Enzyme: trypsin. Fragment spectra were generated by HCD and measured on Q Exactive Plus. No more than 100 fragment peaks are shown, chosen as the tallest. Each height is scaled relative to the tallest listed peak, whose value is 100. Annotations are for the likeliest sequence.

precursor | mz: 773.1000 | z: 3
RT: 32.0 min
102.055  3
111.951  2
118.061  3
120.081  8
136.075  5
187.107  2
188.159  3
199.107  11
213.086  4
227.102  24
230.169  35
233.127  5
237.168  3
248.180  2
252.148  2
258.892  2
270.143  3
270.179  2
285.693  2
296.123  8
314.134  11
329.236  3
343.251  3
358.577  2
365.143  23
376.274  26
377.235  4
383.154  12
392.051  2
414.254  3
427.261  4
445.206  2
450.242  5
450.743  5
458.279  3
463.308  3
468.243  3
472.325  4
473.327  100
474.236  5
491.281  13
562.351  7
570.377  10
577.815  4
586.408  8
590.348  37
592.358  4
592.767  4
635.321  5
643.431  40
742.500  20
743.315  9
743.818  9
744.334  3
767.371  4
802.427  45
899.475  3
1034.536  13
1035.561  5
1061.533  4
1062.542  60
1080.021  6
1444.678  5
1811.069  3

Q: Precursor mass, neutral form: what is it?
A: Subtract 1.00728 from the m/z and multiply the result by 3: 2316.278 Da.

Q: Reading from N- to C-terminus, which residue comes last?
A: K, that is, lysine.

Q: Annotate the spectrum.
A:
mz,ion
102.06,immonium E
120.08,immonium F
136.08,immonium Y
199.11,int(PE-CO)
213.09,int(PD)
227.10,int(PE)
230.17,cleaved tag
237.17,y2++
270.18,int(IVG)
296.12,int(PES-H2O)
314.13,int(PES)
376.27,y1
377.24,b1
473.33,y2
491.28,b2
562.35,a3
586.41,y3
590.35,b3
643.43,y4
742.50,y5
802.43,b5
899.48,b6
1062.54,b7
1444.68,b11-H2O

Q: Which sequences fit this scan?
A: (tmt)-FNVPDPYPESSIVGLPK(tmt) (firm)

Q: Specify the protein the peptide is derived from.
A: G-patch domain containing 1 (GPATCH1, A0A8V1A4T5), residues 622 to 638.